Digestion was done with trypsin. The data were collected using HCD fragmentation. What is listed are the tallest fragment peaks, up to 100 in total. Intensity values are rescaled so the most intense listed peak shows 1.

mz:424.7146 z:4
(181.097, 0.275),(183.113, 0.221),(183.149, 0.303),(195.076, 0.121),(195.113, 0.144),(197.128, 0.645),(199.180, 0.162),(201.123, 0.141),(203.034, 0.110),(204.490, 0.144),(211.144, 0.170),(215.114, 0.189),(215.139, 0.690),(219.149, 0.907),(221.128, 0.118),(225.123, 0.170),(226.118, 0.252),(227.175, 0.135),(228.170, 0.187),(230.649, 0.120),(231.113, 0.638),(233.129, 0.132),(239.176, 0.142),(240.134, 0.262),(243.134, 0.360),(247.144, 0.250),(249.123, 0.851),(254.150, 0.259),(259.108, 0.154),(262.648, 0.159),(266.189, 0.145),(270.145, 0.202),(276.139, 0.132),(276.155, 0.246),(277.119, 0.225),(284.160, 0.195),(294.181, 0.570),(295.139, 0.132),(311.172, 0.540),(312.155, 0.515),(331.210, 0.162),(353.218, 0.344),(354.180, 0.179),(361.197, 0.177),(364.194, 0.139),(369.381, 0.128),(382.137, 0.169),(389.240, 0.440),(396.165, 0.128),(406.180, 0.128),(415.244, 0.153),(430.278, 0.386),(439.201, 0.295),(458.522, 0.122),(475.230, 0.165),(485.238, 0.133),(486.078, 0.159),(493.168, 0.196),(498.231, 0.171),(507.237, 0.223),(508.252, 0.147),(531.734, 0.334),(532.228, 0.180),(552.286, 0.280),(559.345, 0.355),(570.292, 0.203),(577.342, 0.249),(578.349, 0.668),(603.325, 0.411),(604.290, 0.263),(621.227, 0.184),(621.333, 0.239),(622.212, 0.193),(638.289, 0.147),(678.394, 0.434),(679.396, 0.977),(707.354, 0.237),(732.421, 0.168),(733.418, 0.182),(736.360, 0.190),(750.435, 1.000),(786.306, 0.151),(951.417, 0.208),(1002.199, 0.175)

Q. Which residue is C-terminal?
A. Lysine, symbol K.

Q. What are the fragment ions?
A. y2 +FK (294.181), y3²⁺ +F (221.128), y4 +E (570.292), y5 +H (707.354), y5²⁺ (354.180), y7 +ED (951.417), y9²⁺ +KQ (604.290), y11³⁺ +FV (485.238), b2 +LE (243.134), y4-H2O (552.286), y8-NH3²⁺ (531.734), b2-H2O (225.123), a2 (215.139)

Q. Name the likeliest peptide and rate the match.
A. LEFVKQEDHEFFK 99%

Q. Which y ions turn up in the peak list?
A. y2, y3, y4, y5, y7, y9 and y11.